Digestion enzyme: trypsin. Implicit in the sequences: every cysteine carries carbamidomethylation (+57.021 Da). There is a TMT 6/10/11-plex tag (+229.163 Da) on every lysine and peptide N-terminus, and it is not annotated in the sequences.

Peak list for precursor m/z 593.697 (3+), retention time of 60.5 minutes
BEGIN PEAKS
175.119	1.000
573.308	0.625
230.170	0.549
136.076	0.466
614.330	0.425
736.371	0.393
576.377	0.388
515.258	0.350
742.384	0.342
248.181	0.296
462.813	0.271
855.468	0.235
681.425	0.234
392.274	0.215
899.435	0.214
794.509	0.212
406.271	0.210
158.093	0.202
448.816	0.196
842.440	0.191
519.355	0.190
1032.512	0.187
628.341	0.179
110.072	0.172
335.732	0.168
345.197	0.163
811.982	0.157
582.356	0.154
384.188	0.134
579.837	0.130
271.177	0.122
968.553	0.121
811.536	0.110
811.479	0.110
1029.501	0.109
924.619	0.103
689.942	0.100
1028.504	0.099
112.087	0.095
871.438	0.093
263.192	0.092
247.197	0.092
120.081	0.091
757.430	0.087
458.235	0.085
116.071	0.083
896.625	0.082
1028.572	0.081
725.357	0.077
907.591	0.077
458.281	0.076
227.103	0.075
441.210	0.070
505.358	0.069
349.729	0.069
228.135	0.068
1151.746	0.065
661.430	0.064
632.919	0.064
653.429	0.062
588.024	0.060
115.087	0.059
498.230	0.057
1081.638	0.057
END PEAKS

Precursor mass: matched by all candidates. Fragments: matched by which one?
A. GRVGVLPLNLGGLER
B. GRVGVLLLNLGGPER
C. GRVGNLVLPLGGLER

Candidate B. How many b and y ions does each candidate match? 6 for A, 19 for B and 1 for C.

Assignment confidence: 99%
Marked peaks:
175.119	y(1)
458.235	y(4)
515.258	y(5)
628.341	y(6)
742.384	y(7)
855.468	y(8)
968.553	y(9)
1081.638	y(10)
349.729	b(5)^2
811.536	b(6)
406.271	b(6)^2
924.619	b(7)
462.813	b(7)^2
519.355	b(8)^2
1151.746	b(9)
576.377	b(9)^2
632.919	b(10)^2
661.430	b(11)^2
689.942	b(12)^2
158.093	y(1)-NH3
384.188	y(3)-NH3
441.210	y(4)-NH3
498.230	y(5)-NH3
725.357	y(7)-NH3
582.356	b(4)-NH3
681.425	b(5)-NH3
794.509	b(6)-NH3
907.591	b(7)-NH3
896.625	a(7)
588.024	prec-NH3^3
227.103	internal PE
228.135	internal LN
112.087	imm. R-NH3
230.170	cleaved tag
Likely co-fragmented peptide: DLDYYLR/2 at m/z 593.82, with b(2) 458.281, b(3) 573.308, y(4) 614.330, b(4) 736.371, y(6) 842.440, b(5) 899.435